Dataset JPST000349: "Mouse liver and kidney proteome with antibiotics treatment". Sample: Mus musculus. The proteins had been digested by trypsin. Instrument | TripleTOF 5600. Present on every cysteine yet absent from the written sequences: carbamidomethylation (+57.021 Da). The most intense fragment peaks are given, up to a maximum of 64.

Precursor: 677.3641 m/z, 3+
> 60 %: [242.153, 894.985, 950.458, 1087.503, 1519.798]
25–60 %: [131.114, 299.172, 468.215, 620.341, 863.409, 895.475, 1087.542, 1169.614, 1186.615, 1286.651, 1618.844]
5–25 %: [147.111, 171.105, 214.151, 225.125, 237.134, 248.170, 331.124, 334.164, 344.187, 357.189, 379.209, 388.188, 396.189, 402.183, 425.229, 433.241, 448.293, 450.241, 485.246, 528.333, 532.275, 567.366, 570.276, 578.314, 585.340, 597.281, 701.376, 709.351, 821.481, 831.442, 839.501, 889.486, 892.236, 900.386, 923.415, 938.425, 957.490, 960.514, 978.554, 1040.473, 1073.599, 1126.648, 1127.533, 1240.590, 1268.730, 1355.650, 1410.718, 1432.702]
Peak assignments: y1 (147.111) | a2 (214.151) | b2-17 (225.125) | b2 (242.153) | b3 (299.172) | int. SQD (331.124) | int. VSFV (433.241) | y5 (620.341) | y16^2 (894.985) | y8 (950.458) | y9 (1087.503) | b13 (1410.718) | y12 (1432.702) | y14 (1618.844)
First choice: LQGLVSFVVHSQDQIMTK
Chance of being right: 0.90
Modified residues: none
Mass error: +1.9 ppm
Cleavages seen: 8 of 17
Neutral mass: 2029.070 Da